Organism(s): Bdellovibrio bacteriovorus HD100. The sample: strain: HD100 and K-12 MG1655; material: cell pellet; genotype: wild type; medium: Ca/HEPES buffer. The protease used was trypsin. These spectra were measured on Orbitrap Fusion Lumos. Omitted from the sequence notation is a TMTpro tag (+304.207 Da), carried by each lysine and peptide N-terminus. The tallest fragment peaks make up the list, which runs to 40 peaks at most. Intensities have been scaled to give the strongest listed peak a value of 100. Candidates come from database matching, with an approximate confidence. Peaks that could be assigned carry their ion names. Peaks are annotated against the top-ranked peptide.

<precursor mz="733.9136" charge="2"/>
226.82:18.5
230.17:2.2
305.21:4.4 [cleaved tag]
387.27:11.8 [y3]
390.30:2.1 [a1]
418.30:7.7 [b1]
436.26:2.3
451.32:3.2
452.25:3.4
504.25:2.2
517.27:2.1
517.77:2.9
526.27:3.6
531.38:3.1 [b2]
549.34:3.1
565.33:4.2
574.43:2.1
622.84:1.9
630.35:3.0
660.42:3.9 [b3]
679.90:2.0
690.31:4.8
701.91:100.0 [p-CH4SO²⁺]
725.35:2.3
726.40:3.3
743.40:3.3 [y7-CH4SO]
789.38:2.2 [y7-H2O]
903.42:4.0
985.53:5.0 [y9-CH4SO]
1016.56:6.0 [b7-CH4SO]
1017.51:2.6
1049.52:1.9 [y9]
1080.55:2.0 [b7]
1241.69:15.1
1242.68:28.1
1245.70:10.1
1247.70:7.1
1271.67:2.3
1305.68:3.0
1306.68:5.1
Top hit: LIESM(+15.99)ADLVR
Estimated confidence: 0.90
Could also be: n/a
PTMs: oxidation on M5; Formula: C57[13C]7H112N14[15N]2O20S; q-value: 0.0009